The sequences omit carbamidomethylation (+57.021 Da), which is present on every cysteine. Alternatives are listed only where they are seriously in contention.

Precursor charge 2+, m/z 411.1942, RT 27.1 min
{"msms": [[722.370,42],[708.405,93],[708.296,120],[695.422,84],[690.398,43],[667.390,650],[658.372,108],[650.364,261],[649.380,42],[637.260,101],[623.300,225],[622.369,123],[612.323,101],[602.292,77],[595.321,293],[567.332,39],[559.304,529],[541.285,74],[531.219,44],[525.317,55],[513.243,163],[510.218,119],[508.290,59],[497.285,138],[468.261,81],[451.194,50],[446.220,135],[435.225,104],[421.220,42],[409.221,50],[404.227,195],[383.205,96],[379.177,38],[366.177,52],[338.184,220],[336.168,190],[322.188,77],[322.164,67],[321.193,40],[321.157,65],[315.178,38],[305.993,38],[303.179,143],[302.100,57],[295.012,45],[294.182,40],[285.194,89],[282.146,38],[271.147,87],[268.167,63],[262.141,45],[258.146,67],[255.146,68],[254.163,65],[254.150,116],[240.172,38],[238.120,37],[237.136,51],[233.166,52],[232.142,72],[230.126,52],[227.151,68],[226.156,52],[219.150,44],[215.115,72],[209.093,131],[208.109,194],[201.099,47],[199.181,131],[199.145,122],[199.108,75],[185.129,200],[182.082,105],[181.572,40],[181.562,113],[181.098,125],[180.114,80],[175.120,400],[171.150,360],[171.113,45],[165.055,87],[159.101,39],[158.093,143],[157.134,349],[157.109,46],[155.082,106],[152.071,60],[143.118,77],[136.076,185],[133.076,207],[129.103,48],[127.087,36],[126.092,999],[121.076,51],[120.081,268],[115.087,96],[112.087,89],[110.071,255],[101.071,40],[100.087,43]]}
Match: LADAM(+15.99)ER - 0.90
Calculated mass: 820.3749 Da
Precursor mass error: -1.3 ppm
Cleavages seen: 4 of 6
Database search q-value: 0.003
Source protein: Ubiquinone biosynthesis protein COQ4, mitochondrial (COQ4, O13525)
Residues: 43-49
Organism: Saccharomyces cerevisiae
Annotation: {"175.120": "y1", "451.194": "y3", "637.260": "y5", "708.296": "y6", "185.129": "b2", "157.109": "y1-18", "158.093": "y1-17", "282.146": "b3-18", "157.134": "a2", "112.087": "imm(R-17)"}

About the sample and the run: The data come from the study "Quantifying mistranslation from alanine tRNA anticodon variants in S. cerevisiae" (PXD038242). Biological source: Saccharomyces cerevisiae. Recorded for this sample: material: cells; medium: medium lacking leucine and uracil. The digestion used trypsin. MS instrument: Orbitrap Eclipse | fragmentation: HCD.